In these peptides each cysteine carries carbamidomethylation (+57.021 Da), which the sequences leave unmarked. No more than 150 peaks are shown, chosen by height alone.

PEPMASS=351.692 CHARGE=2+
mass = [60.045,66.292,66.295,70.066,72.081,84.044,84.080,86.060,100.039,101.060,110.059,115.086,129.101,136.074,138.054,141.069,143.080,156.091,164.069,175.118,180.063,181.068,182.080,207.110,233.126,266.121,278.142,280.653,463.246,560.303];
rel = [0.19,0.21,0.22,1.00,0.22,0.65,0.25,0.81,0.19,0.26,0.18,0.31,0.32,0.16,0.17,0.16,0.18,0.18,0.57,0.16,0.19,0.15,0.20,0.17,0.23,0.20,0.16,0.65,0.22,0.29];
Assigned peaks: 60.045: imm S | 70.066: imm P | 84.080: imm K-NH3 | 115.086: a2 | 129.101: y1-H2O | 143.080: b2 | 280.653: y6(2+) | 463.246: y5 | 560.303: y6
Potential peptides:
- AAPTASGK [strong]
PTMs: none
Molecular formula: C29H51N9O11
Calculated mass: 701.3708 Da
Organism: Macaca mulatta
Neutral mass: 701.369 Da

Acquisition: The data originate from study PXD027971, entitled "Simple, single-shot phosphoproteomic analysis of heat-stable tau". The study's record names Macaca mulatta and Rattus norvegicus. Experimental condition: material: dorsolateral prefrontal cortex; time: 7 years of age; age group: young; extract: heat-stable fraction, total lysate (unenriched). Proteins were cut into peptides with trypsin. Analysis was carried out on Q Exactive.